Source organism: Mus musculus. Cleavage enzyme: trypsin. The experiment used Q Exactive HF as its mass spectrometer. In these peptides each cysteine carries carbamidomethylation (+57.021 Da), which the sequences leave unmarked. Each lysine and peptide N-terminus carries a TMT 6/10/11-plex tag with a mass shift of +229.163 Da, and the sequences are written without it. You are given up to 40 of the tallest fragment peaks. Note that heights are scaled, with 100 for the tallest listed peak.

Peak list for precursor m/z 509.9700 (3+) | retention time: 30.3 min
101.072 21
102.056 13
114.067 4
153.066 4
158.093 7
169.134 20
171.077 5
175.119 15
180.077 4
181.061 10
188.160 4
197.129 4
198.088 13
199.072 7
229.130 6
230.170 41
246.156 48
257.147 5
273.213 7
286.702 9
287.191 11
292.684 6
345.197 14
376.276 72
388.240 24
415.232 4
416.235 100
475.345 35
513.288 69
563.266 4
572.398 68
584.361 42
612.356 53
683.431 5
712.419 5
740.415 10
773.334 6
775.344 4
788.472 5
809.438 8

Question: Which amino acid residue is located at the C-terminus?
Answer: K, lysine.

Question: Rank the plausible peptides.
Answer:
1. GEPVQSEPVK (prob. 0.90)

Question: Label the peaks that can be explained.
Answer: Q immonium = 101.072 | E immonium = 102.056 | internal-PV-CO = 169.134 | internal-PV = 197.129 | intact tag = 230.170 | y3++ = 286.702 | b1 = 287.191 | y1 = 376.276 | a2 = 388.240 | b2 = 416.235 | y2 = 475.345 | b3 = 513.288 | y3 = 572.398 | a4 = 584.361 | b4 = 612.356 | y4-H2O = 683.431 | a5 = 712.419 | b5 = 740.415 | y5 = 788.472 | b6-H2O = 809.438

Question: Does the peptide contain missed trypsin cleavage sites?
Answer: Missed sites: 0.